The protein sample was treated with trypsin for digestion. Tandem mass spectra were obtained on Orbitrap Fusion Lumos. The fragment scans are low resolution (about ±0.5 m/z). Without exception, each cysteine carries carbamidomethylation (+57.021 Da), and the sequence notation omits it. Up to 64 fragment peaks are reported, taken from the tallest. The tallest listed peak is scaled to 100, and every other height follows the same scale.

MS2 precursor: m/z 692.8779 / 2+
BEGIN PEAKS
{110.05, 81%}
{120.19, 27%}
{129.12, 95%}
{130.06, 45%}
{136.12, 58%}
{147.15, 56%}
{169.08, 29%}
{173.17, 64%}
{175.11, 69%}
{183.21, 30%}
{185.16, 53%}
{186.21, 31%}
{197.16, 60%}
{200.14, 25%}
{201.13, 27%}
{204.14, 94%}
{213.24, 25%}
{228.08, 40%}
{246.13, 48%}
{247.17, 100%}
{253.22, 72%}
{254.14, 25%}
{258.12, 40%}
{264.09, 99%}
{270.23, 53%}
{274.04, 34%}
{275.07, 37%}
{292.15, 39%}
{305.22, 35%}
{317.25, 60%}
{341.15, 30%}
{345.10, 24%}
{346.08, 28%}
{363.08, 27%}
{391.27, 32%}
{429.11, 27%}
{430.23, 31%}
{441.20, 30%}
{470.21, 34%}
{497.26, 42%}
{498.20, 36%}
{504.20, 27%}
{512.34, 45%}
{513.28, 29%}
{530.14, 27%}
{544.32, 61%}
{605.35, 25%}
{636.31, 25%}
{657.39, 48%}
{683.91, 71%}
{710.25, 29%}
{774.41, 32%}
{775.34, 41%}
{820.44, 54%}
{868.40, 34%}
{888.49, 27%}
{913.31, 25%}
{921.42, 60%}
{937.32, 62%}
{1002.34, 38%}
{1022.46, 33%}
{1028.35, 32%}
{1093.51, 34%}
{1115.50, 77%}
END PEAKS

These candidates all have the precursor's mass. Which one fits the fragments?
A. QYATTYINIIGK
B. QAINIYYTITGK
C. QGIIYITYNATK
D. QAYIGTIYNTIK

Pick A, QYATTYINIIGK. Per candidate, the matched b and y ions number 12 for A, 4 for B, 2 for C and 4 for D.

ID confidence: secure, 99%
Labelled peaks: 129.12 (y_1-H2O), 136.12 (Y immonium), 147.15 (y_1), 204.14 (y_2), 264.09 (a_2), 275.07 (b_2-NH3), 292.15 (b_2), 317.25 (y_3), 345.10 (b_3-H2O), 346.08 (b_3-NH3), 363.08 (b_3), 430.23 (y_4), 544.32 (y_5), 657.39 (y_6), 683.91 (p-H2O²⁺), 710.25 (b_6-H2O), 820.44 (y_7), 921.42 (y_8), 1022.46 (y_9), 1093.51 (y_10)